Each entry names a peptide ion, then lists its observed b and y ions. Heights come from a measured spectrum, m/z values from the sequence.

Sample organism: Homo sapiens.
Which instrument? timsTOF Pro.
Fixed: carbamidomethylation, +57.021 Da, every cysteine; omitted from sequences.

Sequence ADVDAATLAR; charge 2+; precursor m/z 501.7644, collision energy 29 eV
	246.156 : 410 = y2
	286.140 : 288 = b3
	359.240 : 678 = y3
	401.167 : 652 = b4
	460.288 : 2130 = y4
	472.204 : 215 = b5
	531.325 : 4280 = y5
	543.241 : 154 = b6
	602.362 : 5332 = y6
	644.289 : 244 = b7
	717.389 : 10000 = y7
	757.373 : 133 = b8
	816.457 : 3459 = y8
	828.410 : 126 = b9
	931.484 : 587 = y9

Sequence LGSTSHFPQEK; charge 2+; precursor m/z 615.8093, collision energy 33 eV
	276.155 : 10000 = y2
	359.193 : 8071 = b4
	501.267 : 4587 = y4
	648.335 : 8164 = y5
	730.352 : 6699 = b7
	785.394 : 6699 = y6
	872.426 : 3120 = y7
	955.463 : 3853 = b9
	973.474 : 7798 = y8
	1084.506 : 6240 = b10
	1117.527 : 5322 = y10

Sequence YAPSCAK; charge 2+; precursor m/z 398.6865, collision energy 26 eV
	218.150 : 1971 = y2
	235.108 : 4226 = b2
	332.160 : 3027 = b3
	378.181 : 3027 = y3
	465.213 : 5601 = y4
	562.265 : 10000 = y5
	633.302 : 2817 = y6

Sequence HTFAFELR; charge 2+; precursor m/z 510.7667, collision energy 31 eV
	239.114 : 1182 = b2
	288.203 : 972 = y2
	386.182 : 1002 = b3
	417.246 : 740 = y3
	457.219 : 740 = b4
	564.314 : 1863 = y4
	604.288 : 359 = b5
	635.351 : 2903 = y5
	733.330 : 1301 = b6
	782.420 : 10000 = y6
	846.414 : 299 = b7
	883.467 : 6543 = y7

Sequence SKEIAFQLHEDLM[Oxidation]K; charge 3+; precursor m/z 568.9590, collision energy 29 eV
	676.366 : 9229 = b6
	788.361 : 10000 = y6
	804.425 : 2153 = b7
	809.419 : 6694 = y13²⁺
	901.445 : 6152 = y7
	917.509 : 5000 = b8
	1029.503 : 3770 = y8

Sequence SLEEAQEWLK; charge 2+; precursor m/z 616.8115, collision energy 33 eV
	260.197 : 6919 = y2
	330.166 : 6919 = b3
	446.276 : 2908 = y3
	459.209 : 6514 = b4
	530.246 : 4187 = b5
	575.319 : 3547 = y4
	703.377 : 7559 = y5
	774.414 : 6338 = y6
	787.347 : 2500 = b7
	903.457 : 3198 = y7
	1032.500 : 10000 = y8
	1086.510 : 3838 = b9

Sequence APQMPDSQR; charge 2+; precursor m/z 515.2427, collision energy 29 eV
	297.156 : 4268 = b3
	390.210 : 3362 = y3
	602.289 : 6855 = y5
	733.330 : 10000 = y6
	861.388 : 6421 = y7

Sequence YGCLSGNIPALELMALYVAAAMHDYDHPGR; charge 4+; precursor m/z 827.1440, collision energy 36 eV
	329.193 : 523 = y3
	381.123 : 4941 = b3
	466.252 : 3081 = y4
	599.757 : 4243 = y10²⁺
	638.260 : 3313 = b6
	670.794 : 5933 = y12²⁺
	720.328 : 6221 = y13²⁺
	744.342 : 6626 = y6
	752.303 : 3547 = b7
	801.860 : 3489 = y14²⁺
	858.402 : 10000 = y15²⁺
	865.387 : 3313 = b8
	893.920 : 2966 = y16²⁺
	959.440 : 7617 = y17²⁺
	1015.982 : 4941 = y18²⁺
	1033.477 : 3662 = b10
	1080.504 : 4827 = y19²⁺
	1146.561 : 1976 = b11
	1221.091 : 3953 = y22²⁺
	1275.604 : 3257 = b12
	1277.633 : 2908 = y23²⁺

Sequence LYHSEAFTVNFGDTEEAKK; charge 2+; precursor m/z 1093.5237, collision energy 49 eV
	346.245 : 3840 = y3
	414.214 : 10000 = b3
	475.287 : 2827 = y4
	501.246 : 3501 = b4
	604.330 : 2279 = y5
	630.288 : 4810 = b5
	701.325 : 6963 = b6
	705.378 : 3037 = y6
	820.405 : 7510 = y7
	848.394 : 3882 = b7
	877.426 : 380 = y8
	949.441 : 2617 = b8
	1024.495 : 3586 = y9
	1048.510 : 3037 = b9
	1138.537 : 464 = y10
	1237.606 : 928 = y11
	1338.654 : 1561 = y12
	1556.759 : 3545 = y14

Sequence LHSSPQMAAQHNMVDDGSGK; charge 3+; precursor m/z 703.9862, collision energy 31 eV
	204.134 : 5459 = y2
	251.150 : 6631 = b2
	291.166 : 4846 = y3
	338.182 : 6631 = b3
	425.214 : 4031 = b4
	463.215 : 6172 = y5
	578.242 : 3623 = y6
	594.783 : 7603 = b11²⁺
	650.326 : 5767 = b6
	665.296 : 6274 = y13²⁺
	677.310 : 3674 = y7
	781.366 : 4336 = b7
	808.351 : 4285 = y8
	843.372 : 10000 = y16²⁺
	886.888 : 4082 = y17²⁺
	910.396 : 5664 = b17²⁺
	922.393 : 2397 = y9
	930.404 : 5562 = y18²⁺
	982.423 : 3164 = b19²⁺
	1059.452 : 2654 = y10
	1187.511 : 2142 = y11
	1329.585 : 3726 = y13